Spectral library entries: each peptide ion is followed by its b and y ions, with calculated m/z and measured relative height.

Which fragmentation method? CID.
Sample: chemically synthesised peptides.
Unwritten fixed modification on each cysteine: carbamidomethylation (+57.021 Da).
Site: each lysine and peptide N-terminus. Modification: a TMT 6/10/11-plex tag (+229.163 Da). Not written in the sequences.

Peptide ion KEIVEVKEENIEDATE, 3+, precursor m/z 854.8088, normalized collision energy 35
358.739 15 b2^2
415.281 15 b3^2
464.815 15 b4^2
529.337 35 b5^2
578.871 5 b6^2
587.428 5 b1
716.471 10 b2
757.500 50 b7^2
791.342 65 y7
822.021 35 b8^2
886.542 55 b9^2
943.564 75 b10^2
1000.106 90 b11^2
1057.666 5 b5
1064.627 80 b12^2
1122.141 80 b13^2
1157.659 100 b14^2
1208.183 10 b15^2

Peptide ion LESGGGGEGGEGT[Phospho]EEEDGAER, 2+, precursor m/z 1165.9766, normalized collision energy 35
343.254 3 b1
375.199 3 y3
432.220 95 y4
472.297 12 b2
547.247 24 y5
559.329 10 b3
616.350 14 b4
651.230 36 y11^2
673.372 14 b5
676.290 29 y6
679.741 9 y12^2
708.252 3 y13^2
730.393 17 b6
772.773 6 y14^2
787.415 23 b7
801.284 7 y15^2
805.332 25 y7
829.794 8 y16^2
858.305 14 y17^2
886.816 13 y18^2
916.457 100 b8
930.332 8 y19^2
934.375 79 y8
973.479 31 b9
994.853 12 y20^2
1030.500 26 b10
1115.389 16 y9
1172.410 2 y10
1216.564 8 b12
1301.453 3 y11
1358.474 9 y12
1397.578 7 b13
1415.496 24 y13
1526.621 10 b14
1544.538 3 y14
1601.560 2 y15
1655.664 12 b15
1658.581 7 y16
1715.603 6 y17
1772.624 5 y18
1784.706 20 b16
1859.656 9 y19
1899.733 38 b17
1956.755 5 b18
1988.699 4 y20

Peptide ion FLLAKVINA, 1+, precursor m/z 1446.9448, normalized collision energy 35
490.323 4 b2
603.407 6 b3
674.444 7 b4
773.508 7 y5
844.545 7 y6
957.629 6 y7
1031.702 83 b5
1070.714 10 y8
1130.770 100 b6
1243.854 96 b7
1357.897 68 b8

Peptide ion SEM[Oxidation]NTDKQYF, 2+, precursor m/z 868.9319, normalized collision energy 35
317.202 3 b1
446.245 13 b2
593.280 2 b3
640.831 8 b7^2
704.861 23 b8^2
707.323 3 b4
786.392 30 b9^2
808.371 3 b5
814.466 100 y4
923.398 49 b6
929.493 7 y5
1030.541 6 y6
1144.584 8 y7
1280.656 1 b7
1291.619 5 y8
1420.662 2 y9

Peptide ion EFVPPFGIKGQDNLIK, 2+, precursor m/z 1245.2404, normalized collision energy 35
359.213 4 b1
376.276 6 y1
489.360 3 y2
506.281 23 b2
602.444 1 y3
605.350 45 b3
687.429 1 y8^2
702.402 3 b4
716.487 26 y4
737.447 1 b9^2
772.482 3 y10^2
831.514 2 y5
846.016 3 y11^2
887.501 9 b12^2
894.543 3 y12^2
943.069 86 y13^2
944.522 5 b13^2
946.524 5 b6
959.572 2 y6
992.603 9 y14^2
1001.064 6 b14^2
1003.545 2 b7
1016.594 12 y7
1057.606 15 b15^2
1066.138 14 y15^2
1116.629 6 b8
1373.852 11 y8
1473.887 8 b9
1486.936 4 y9
1530.908 2 b10
1543.957 10 y10
1658.967 3 b11
1691.026 4 y11
1773.994 28 b12
1788.078 10 y12
1885.131 100 y13
1888.037 2 b13
1984.200 4 y14

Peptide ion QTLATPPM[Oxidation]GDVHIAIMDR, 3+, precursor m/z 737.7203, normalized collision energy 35
358.229 11 b1
359.699 6 y6^2
421.186 17 y3
428.229 17 y7^2
459.276 17 b2
477.763 22 y8^2
534.270 22 y4
535.277 8 y9^2
563.787 6 y10^2
572.361 28 b3
605.308 69 y5
637.305 14 y11^2
643.398 89 b4
685.831 39 y12^2
718.392 78 y6
744.445 100 b5
747.385 42 b12^2
784.882 19 y14^2
803.927 39 b13^2
820.400 6 y15^2
839.445 28 b14^2
841.498 6 b6
855.451 47 y7
876.942 6 y16^2
895.987 22 b15^2
927.466 6 y17^2
954.519 19 y8
961.508 8 b16^2
1019.021 56 b17^2
1069.546 6 y9
1126.567 17 y10
1257.635 11 b10
1273.603 6 y11
1356.703 8 b11
1370.656 14 y12
1467.708 6 y13